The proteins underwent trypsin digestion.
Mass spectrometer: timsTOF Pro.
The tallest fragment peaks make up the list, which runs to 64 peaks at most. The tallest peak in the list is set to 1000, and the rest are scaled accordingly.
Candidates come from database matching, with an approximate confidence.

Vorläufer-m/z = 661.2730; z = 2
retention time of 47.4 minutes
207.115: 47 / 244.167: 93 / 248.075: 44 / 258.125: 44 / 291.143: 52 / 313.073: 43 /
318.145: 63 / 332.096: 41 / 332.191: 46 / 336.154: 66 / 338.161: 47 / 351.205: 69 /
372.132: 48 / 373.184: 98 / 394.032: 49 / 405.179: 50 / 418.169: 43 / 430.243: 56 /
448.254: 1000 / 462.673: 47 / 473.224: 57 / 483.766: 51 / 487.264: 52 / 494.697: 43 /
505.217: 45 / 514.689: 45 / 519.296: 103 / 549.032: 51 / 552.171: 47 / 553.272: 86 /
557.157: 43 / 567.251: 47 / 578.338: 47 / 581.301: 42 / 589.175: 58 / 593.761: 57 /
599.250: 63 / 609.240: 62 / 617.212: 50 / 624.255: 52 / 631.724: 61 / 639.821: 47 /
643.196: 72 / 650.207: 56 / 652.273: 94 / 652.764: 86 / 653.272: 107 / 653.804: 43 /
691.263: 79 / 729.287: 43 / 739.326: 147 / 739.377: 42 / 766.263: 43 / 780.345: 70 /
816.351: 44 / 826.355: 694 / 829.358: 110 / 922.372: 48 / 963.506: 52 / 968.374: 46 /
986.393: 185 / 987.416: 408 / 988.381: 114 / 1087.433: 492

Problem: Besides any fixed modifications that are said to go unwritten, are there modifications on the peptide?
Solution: Yes, this peptide carries carbamidomethylation on C4 and carbamidomethylation on C6.

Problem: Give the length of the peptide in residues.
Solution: Residue count: 11.

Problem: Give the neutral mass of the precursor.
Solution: With 1.00728 as the proton mass, (m/z − 1.00728) × 2 = 1320.531 Da.

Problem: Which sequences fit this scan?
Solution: SFTC[Carbamidomethyl]SC[Carbamidomethyl]MPGFK [99%]

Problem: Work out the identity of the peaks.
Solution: 207.115 [a2], 318.145 [b3-H2O], 336.154 [b3], 351.205 [y3], 430.243 [y4-H2O], 448.254 [y4], 609.240 [y10-NH3++], 739.326 [y6], 826.355 [y7], 968.374 [y8-H2O], 986.393 [y8], 1087.433 [y9]